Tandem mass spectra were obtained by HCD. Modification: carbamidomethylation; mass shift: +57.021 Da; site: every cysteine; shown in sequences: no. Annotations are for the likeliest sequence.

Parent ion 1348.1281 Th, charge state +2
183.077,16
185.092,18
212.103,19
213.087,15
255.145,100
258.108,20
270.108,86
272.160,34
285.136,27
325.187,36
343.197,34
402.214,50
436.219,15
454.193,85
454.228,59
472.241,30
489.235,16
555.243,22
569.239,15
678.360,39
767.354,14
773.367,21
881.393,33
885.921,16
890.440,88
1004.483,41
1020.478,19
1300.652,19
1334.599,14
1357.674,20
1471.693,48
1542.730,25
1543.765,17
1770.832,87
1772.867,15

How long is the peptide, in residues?
27 amino acid residues.

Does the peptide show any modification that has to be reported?
No modifications to list.

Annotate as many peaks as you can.
y2 255.145 | y7 890.440 | y17 1770.832 | int. PGD 270.108 | int. PSPGD 454.193 | b5-H2O 454.228 | y3 402.214 | y14 1471.693 | y8 1004.483 | y5 678.360 | int. GLT 272.160 | int. AGLT 343.197 | b5 472.241 | int. FH 285.136 | y15 1542.730 | int. PDYLFH 773.367 | b3 258.108 | int. NP 212.103 | y20^2+ 1020.478 | int. PS 185.092 | y17^2+ 885.921 | int. PDYL 489.235 | b2-H2O 183.077 | int. DP 213.087 | int. PGDPMA 569.239

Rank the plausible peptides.
EAGLTPSPGDPMAGGGPQANPDYLFHV (prob. 99%)

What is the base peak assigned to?
The ion y2 accounts for m/z 255.145: the last 2 residues (HV), charge 1+.

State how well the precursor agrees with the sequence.
That is an error of +1.2 ppm, since the calculated m/z is 1348.1265.

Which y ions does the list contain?
y2, y3, y5, y7, y8, y14, y15, y17 and y20.

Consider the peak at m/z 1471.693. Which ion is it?
At m/z 1471.693: y14, corresponding to the last 14 residues (GGGPQANPDYLFHV), charge 1+.